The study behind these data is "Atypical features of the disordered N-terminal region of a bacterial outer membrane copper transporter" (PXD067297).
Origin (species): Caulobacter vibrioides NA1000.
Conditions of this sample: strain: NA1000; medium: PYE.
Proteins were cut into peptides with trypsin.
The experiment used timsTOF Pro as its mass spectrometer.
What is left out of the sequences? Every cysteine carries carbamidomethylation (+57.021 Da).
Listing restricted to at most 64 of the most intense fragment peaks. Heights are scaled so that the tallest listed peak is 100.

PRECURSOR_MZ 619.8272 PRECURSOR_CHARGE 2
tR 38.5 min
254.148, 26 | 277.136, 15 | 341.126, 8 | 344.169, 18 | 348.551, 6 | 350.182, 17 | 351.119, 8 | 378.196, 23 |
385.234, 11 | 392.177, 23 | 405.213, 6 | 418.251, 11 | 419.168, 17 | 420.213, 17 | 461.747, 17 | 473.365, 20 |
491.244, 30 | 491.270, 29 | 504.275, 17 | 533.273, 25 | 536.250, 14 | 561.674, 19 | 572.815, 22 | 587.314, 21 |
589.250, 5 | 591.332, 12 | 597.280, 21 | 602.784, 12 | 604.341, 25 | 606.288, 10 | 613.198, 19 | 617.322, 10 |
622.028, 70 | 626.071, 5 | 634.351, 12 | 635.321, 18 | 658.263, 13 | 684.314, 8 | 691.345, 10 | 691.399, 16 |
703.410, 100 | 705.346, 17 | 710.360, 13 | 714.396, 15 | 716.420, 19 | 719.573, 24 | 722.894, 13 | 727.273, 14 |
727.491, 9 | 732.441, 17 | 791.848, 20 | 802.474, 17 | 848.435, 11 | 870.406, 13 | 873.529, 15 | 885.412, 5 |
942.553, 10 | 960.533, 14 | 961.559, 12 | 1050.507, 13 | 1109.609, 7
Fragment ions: y(4) = 420.213; y(6) = 604.341; y(7) = 703.410; y(8) = 802.474; y(9) = 873.529; y(10) = 960.533; b(5) = 536.250; b(6) = 635.321; y(6)-NH3 = 587.314; y(10)-H2O = 942.553; b(4)-H2O = 419.168; b(6)-H2O = 617.322; internal FSAV = 405.213
Putative peptide: MFSAVVLASASR
Match confidence: 0.99
Modifications: none
Formula: C54H91N15O16S
Explained intensity: 27%
Bonds covered: 6 of 11
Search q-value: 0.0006
Taxon: Caulobacter vibrioides
Precursor neutral mass: 1237.640 Da